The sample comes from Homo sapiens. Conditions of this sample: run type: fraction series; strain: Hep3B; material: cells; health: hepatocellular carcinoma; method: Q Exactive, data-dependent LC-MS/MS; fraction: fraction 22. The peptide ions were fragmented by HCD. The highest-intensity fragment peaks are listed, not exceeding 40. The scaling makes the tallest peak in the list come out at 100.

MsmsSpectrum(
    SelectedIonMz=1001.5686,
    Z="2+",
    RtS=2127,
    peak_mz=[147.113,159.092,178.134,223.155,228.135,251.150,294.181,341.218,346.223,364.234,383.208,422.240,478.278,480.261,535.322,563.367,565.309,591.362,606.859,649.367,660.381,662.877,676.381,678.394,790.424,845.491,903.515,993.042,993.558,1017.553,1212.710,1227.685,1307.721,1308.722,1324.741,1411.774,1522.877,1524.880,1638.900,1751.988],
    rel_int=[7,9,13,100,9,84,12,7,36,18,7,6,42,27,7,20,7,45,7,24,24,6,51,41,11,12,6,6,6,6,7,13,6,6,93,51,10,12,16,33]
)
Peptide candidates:
1. HILNISPPLNLNPVWFK: 0.99
Theoretical neutral mass: 2001.1200 Da
Bond coverage: 13 of 16
Protein match: Hydroxysteroid dehydrogenase-like protein 2 (HSDL2, Q6YN16)
Protein positions: 147-163
Matched peaks: {"147.11": "y1", "294.18": "y2", "480.26": "y3", "676.38": "y5", "790.42": "y6", "903.52": "y7", "1017.55": "y8", "1227.69": "y10", "1324.74": "y11", "662.88": "y11 2+", "1411.77": "y12", "1638.90": "y14", "1751.99": "y15", "251.15": "b2", "364.23": "b3", "478.28": "b4", "591.36": "b5", "678.39": "b6", "1212.71": "b11", "606.86": "b11 2+", "1522.88": "b14", "1307.72": "y11-NH3", "346.22": "b3-H2O", "660.38": "b6-H2O", "223.16": "a2", "563.37": "a5", "228.14": "int LN", "341.22": "int ILN", "383.21": "int PVW", "422.24": "int PPLN", "535.32": "int PPLNL", "649.37": "int PPLNLN", "159.09": "immonium W", "1308.72": "y11-NH3 M+1"}